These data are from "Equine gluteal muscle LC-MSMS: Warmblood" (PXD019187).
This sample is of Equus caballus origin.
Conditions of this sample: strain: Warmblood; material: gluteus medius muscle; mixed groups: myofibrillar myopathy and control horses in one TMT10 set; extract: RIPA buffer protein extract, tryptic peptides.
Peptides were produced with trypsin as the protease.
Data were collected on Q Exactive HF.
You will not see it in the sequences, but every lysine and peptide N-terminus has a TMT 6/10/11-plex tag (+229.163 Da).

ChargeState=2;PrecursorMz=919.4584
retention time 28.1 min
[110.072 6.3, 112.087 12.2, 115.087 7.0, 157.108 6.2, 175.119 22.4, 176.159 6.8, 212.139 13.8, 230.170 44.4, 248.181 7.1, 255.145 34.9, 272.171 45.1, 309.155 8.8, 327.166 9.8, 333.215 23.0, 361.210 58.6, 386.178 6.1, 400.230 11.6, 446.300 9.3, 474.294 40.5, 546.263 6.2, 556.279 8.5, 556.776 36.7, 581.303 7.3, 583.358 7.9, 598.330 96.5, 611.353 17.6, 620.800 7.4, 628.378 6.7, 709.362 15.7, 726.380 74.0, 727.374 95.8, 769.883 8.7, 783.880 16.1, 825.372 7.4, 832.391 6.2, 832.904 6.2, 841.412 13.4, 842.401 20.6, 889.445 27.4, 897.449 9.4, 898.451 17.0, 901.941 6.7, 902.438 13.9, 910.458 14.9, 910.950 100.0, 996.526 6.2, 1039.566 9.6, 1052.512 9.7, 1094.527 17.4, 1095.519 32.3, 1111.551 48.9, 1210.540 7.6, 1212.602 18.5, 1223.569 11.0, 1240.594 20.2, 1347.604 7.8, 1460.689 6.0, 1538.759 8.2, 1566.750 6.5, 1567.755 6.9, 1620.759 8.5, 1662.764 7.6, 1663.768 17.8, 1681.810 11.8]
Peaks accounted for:
175.119 y1
272.171 y2
400.230 y3
598.330 y5
727.374 y6
842.401 y7
556.776 y9^2
361.210 b1
474.294 b2
611.353 b3
726.380 b4
996.526 b6
1111.551 b7
556.279 b7^2
1240.594 b8
620.800 b8^2
1566.750 b11
783.880 b11^2
157.108 y1-H2O
255.145 y2-NH3
581.303 y5-NH3
709.362 y6-H2O
825.372 y7-NH3
1095.519 y9-NH3
1210.540 y10-NH3
1347.604 y11-NH3
1460.689 y12-NH3
1094.527 b7-NH3
1223.569 b8-NH3
333.215 a1
446.300 a2
583.358 a3
1212.602 a8
1538.759 a11
910.458 parent-H2O^2
910.950 parent-NH3^2
309.155 int(PTQ-H2O)
327.166 int(PTQ)
386.178 int(DNR)
110.072 imm. H
112.087 imm. R-NH3
230.170 whole tag
1567.755 b11 13C
Proposed sequence: MLHDNRDEPTQPR
Certainty: confident, 99%
Matched intensity: 83%
Cleavages seen: 10 of 12
Source protein: PDZ and LIM domain protein 3 (PDLIM3, A0A3Q2I6V4)
Location: 188-200